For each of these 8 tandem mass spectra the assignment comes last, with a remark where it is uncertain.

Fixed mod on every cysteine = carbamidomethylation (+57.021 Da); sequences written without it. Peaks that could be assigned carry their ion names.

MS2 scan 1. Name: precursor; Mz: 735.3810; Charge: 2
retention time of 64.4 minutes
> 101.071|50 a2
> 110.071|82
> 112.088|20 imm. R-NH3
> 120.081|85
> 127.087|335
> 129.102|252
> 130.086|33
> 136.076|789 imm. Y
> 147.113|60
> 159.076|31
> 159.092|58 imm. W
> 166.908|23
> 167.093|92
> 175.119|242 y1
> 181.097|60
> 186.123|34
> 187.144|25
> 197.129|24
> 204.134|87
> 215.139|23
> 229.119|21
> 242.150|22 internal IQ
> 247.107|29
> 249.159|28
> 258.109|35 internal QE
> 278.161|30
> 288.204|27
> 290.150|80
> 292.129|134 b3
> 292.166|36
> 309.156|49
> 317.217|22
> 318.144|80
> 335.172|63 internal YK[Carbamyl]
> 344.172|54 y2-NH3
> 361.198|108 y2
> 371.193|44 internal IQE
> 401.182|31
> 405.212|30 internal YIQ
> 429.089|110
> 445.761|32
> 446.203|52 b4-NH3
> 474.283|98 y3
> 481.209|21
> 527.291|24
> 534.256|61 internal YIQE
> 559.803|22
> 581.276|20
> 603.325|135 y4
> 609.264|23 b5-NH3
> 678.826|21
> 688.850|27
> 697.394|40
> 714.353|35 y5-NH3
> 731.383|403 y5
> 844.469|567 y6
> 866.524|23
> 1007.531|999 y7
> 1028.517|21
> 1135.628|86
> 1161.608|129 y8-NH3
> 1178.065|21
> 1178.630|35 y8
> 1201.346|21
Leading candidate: GAYK[Carbamyl]YIQELWR (moderate, 80%); or [Carbamyl]-GAYKYIQELWR (very weak, 20%)
Localization is not certain.
From protein: Large ribosomal subunit protein eL15 (RPL15, P61313)
Position in protein: 2-12
Neutral mass: 1468.747 Da

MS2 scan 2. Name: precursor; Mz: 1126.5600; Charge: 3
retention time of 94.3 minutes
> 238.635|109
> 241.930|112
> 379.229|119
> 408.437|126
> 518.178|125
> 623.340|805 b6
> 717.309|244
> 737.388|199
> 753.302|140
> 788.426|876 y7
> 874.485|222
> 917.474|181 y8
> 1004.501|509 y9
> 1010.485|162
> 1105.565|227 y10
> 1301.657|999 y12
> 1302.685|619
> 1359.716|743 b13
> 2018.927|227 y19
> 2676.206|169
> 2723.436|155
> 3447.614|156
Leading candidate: TPEPVVPTAPELQPSTSTDQ[Deamidated]PVTSEPTSQVTR (very weak, 30%); or TPEPVVPTAPELQPSTSTDQPVTSEPTSQVTR via the M+1 peak (very weak, 25%)
The extra dalton could be deamidation or an isotope peak.
Neutral mass: 3376.658 Da

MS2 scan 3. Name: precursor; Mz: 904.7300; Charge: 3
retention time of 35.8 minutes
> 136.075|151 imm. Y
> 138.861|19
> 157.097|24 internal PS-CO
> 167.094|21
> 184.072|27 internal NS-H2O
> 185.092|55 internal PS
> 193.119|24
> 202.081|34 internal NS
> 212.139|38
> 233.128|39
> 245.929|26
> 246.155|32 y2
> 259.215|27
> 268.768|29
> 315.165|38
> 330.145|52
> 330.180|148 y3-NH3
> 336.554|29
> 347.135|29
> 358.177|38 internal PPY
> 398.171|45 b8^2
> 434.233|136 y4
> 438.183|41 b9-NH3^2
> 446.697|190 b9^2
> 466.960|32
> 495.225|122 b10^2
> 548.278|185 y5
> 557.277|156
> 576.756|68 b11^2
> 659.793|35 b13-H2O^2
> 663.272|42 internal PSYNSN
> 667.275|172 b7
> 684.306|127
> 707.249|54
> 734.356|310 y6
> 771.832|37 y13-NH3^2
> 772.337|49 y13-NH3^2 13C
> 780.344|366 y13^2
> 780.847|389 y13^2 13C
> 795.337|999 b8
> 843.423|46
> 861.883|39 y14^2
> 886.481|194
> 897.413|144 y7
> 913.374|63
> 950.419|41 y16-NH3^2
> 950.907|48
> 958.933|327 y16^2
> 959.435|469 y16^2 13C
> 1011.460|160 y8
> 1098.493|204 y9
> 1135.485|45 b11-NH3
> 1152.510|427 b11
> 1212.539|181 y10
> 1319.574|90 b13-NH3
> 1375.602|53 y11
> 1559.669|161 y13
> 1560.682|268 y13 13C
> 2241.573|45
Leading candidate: AGGSHQEQPPYPSYNSNYWNSTAR via the M+1 peak (strong, 90%)
Monoisotopic mass: 2710.1797 Da
Explained intensity: 85%
From protein: BAG family molecular chaperone regulator 4 (BAG4, O95429)
Position in protein: 85-108
Neutral mass: 2711.168 Da (M+1 peak)

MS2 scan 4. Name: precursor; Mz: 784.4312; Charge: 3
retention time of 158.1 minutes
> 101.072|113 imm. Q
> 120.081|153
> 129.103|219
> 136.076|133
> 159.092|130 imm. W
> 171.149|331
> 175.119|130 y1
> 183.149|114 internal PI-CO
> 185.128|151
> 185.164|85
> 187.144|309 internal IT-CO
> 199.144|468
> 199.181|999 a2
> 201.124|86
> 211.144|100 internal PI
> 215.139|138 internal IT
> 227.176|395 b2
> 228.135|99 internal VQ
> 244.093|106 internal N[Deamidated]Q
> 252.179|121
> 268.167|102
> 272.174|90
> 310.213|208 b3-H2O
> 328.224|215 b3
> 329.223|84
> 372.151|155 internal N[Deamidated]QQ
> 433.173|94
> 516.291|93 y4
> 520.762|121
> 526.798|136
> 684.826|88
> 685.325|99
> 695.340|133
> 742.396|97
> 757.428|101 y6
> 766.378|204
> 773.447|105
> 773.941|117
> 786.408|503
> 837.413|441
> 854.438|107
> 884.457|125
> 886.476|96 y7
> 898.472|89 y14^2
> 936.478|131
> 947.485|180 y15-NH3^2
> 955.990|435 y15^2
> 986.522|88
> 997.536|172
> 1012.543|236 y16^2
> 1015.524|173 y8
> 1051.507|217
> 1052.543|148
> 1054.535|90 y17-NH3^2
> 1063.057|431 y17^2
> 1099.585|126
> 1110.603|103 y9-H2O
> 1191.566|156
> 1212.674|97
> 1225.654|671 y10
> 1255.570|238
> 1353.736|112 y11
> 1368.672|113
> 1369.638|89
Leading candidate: LITIN[Deamidated]QQWKPIEELQNVQR (strong, 85%); or LITINQ[Deamidated]QWKPIEELQNVQR (very weak, 5%); or LITINQQ[Deamidated]WKPIEELQNVQR (very weak, 5%)
Localization is not certain.
Monoisotopic mass: 2350.2645 Da
Explained intensity: 50%
From protein: Normal mucosa of esophagus-specific gene 1 protein (NMES1, Q9C002)
Position in protein: 62-80
Neutral mass: 2350.272 Da

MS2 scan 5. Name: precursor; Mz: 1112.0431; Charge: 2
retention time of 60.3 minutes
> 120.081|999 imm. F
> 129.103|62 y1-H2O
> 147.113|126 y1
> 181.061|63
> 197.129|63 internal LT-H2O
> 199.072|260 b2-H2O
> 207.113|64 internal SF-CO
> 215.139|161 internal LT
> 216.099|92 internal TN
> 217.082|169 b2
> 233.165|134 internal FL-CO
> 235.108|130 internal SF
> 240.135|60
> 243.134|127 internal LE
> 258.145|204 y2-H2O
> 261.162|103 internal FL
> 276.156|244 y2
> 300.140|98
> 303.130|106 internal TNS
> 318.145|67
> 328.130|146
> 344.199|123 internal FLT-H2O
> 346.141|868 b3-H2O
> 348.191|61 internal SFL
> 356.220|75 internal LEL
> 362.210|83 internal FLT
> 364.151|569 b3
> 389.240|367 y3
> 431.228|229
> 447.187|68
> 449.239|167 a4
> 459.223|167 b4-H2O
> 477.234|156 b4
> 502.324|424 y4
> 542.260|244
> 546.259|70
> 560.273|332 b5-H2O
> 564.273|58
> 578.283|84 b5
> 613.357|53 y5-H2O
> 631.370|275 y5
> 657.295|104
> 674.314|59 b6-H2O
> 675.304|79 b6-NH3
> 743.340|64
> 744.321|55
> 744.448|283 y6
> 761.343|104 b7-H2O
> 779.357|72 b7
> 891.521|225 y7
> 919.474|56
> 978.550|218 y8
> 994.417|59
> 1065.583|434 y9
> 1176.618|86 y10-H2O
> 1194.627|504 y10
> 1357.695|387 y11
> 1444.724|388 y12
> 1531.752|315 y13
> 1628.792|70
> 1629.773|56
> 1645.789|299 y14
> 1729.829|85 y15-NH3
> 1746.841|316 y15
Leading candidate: ESFLTNSSYESSFLELLEK (very strong, 99%)
Monoisotopic mass: 2222.0631 Da
Explained intensity: 87%
From protein: Surfactant-associated protein 2 (SFTA2, Q6UW10)
Position in protein: 32-50
Neutral mass: 2222.072 Da

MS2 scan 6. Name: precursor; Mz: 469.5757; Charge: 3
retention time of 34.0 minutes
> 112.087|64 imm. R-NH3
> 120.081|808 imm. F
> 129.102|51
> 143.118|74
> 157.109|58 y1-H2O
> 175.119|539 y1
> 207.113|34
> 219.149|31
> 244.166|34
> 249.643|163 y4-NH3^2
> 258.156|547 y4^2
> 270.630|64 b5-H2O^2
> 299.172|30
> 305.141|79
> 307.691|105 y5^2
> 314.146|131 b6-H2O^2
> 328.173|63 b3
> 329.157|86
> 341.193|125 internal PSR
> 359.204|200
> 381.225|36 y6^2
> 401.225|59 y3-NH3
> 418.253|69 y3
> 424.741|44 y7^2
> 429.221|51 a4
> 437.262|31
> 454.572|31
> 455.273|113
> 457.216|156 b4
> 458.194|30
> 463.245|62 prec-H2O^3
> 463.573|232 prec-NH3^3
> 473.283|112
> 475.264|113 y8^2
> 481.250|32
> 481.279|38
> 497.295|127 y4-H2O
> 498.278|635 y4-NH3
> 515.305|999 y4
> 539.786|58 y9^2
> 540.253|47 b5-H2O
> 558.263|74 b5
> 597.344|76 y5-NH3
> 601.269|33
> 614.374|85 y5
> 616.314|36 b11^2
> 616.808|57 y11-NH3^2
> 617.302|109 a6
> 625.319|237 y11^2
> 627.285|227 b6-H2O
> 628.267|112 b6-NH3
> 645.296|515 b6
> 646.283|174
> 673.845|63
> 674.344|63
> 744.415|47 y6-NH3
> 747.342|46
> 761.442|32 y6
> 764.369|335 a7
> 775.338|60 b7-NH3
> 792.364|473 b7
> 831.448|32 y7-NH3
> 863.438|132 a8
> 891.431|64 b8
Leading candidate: RGNETSFVPSRR via the M+1 peak (strong, 90%)
Monoisotopic mass: 1404.7222 Da
Explained intensity: 85%
From protein: Myosin-11 (MYH11, P35749)
Position in protein: 1930-1941
Neutral mass: 1405.705 Da (M+1 peak)

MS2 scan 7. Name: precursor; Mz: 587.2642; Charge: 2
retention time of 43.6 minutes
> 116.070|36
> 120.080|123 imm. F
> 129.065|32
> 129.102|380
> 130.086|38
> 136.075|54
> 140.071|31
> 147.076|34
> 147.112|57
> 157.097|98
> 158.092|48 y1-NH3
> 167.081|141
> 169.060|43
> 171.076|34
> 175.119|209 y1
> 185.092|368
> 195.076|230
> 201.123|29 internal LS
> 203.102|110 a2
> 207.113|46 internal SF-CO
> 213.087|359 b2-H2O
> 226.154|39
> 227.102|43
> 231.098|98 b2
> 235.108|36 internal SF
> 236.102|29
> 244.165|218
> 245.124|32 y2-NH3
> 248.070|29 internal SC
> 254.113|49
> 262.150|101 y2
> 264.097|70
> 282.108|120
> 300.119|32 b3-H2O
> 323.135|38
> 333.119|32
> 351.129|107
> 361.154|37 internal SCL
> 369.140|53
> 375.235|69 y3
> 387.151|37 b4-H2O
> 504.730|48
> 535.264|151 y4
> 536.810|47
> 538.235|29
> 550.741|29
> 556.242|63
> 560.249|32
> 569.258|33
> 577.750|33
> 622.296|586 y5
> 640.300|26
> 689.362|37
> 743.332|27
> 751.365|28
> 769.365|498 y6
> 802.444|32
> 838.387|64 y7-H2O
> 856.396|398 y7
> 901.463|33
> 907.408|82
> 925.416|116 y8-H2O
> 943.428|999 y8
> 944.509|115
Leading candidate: [Acetyl]-STSSFSCLSR (very strong, 99%)
Monoisotopic mass: 1172.5132 Da
Explained intensity: 58%
From protein: Keratin, type II cytoskeletal 2 epidermal (KRT2, P35908)
Position in protein: 36-45
Neutral mass: 1172.514 Da

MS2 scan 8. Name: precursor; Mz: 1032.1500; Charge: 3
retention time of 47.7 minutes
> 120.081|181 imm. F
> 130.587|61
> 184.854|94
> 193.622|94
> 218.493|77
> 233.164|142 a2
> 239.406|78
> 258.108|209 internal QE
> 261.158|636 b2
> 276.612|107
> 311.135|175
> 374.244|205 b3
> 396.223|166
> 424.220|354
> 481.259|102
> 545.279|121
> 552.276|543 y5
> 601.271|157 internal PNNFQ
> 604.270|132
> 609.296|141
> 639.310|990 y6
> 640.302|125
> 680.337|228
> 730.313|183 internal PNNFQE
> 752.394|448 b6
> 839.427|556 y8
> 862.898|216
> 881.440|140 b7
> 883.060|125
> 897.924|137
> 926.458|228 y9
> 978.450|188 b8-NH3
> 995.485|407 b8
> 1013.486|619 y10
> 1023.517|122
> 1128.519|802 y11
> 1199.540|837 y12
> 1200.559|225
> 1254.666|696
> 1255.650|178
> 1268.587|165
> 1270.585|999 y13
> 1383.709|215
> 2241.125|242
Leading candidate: FLLYTNENPNNFQEVAADSSSISGSNFK via the M+1 peak (moderate, 75%)
Neutral mass: 3093.428 Da (M+1 peak)

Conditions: The sample was taken from Homo sapiens. Proteins were cut into peptides with trypsin. Ion dissociation was performed by HCD.